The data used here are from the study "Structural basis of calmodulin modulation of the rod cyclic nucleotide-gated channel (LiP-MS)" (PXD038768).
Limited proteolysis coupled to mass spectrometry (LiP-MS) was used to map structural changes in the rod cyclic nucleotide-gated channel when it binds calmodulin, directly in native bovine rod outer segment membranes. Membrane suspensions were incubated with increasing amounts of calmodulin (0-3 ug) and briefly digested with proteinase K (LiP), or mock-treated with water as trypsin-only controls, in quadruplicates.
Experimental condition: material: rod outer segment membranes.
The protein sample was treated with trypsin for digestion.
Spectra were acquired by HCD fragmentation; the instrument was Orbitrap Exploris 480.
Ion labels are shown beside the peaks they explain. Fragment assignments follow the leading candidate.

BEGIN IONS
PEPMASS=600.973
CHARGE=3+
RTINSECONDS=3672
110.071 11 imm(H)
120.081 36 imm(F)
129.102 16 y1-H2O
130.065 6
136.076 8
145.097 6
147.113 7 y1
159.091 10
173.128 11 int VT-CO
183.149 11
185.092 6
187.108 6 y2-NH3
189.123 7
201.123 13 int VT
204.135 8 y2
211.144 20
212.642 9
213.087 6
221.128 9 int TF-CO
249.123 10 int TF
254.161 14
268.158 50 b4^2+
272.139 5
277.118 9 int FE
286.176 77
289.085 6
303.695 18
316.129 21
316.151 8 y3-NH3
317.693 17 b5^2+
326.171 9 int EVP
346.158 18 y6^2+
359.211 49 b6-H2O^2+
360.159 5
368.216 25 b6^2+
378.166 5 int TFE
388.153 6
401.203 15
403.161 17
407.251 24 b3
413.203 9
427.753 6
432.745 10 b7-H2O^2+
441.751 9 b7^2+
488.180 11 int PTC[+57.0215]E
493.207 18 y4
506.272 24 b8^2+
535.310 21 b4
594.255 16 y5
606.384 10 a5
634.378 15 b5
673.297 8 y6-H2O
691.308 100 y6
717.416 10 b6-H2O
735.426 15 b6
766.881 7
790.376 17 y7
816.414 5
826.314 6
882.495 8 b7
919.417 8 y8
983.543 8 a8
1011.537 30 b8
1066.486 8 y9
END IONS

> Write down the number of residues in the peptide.
15 residues in total.

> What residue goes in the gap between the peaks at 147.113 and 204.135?
The gap amounts to 57.022; the matching residue is glycine (G) at residue mass 57.021.

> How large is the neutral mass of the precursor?
From (m/z − 1.00728) × 3 we get 1799.897 Da.

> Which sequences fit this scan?
RLHQVTFEVPTC[+57.0215]EGK (almost certain)